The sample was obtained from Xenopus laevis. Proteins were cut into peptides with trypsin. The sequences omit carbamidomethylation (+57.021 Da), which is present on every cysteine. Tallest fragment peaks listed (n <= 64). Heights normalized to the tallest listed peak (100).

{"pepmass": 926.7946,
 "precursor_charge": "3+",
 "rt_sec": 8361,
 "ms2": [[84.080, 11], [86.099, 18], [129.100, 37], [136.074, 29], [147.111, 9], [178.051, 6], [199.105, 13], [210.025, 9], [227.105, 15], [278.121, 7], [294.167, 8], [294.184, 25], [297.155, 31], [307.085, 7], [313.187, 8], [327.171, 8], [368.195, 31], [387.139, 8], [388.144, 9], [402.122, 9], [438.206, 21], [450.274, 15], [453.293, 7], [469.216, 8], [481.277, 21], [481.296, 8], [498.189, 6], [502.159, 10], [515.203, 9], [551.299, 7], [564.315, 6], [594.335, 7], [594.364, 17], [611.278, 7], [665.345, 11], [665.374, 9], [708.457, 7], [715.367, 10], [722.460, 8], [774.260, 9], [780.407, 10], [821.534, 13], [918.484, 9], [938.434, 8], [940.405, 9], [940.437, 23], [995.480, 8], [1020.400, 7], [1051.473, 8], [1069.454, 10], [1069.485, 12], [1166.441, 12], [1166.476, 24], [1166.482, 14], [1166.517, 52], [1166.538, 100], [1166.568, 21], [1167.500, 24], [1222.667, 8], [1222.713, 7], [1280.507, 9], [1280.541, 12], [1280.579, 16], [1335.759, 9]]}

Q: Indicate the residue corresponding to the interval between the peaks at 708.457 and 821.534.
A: The spacing comes out at 113.077. That corresponds to leucine or isoleucine (L/I), residue mass 113.084.

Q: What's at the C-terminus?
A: Lysine [K].

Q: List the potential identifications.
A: VKPAQALIDNDGLYNPECDTNGVFK (confidence 99%)

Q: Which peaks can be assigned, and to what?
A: 147.111 (y1), 294.184 (y2), 450.274 (y4), 564.315 (y5), 665.374 (y6), 780.407 (y7), 940.405 (y8), 1069.454 (y9), 1166.517 (y10), 1280.541 (y11), 708.457 (b7), 821.534 (b8), 1222.667 (b12), 1335.759 (b13), 129.100 (y1-18), 1051.473 (y9-18), 297.155 (internal PAQ), 313.187 (internal QAL), 368.195 (internal PAQA), 387.139 (internal PEC), 388.144 (internal DTNG), 402.122 (internal DNDG), 481.277 (internal PAQAL), 502.159 (internal PECD), 594.364 (internal PAQALI), 84.080 (immonium K-17), 86.099 (immonium L/I), 136.074 (immonium Y)

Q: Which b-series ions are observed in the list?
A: b7, b8, b12 and b13.

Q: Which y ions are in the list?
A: y1, y2, y4, y5, y6, y7, y8, y9, y10 and y11.